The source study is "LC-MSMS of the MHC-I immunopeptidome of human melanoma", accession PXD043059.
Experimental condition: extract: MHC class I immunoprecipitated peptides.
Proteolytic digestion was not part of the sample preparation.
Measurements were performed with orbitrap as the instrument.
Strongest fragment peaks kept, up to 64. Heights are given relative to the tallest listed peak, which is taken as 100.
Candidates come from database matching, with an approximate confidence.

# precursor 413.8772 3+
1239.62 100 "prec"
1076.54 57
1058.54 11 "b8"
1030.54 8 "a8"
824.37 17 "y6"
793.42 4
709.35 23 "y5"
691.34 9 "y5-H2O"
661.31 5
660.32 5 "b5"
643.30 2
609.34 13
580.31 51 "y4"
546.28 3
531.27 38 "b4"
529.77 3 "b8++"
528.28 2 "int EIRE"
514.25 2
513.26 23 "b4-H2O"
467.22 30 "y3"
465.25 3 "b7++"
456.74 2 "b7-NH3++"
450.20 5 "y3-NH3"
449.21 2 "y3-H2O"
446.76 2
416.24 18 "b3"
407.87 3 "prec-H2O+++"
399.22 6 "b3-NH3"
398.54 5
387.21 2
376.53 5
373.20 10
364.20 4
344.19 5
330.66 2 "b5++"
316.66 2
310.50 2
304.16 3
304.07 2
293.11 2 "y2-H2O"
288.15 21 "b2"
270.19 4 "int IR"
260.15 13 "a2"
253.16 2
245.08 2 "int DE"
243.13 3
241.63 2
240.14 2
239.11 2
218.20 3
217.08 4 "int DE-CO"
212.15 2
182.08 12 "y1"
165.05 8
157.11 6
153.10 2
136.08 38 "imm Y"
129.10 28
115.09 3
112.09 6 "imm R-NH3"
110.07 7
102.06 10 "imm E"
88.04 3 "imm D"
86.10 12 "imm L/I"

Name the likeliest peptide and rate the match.
RMKDEIREY
ID confidence: secure
Competing matches: none found

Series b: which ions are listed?
b2, b3, b4, b5, b7 and b8.

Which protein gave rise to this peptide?
Protein bicaudal D homolog 1 (BICD1, Q96G01), residues 153 to 161.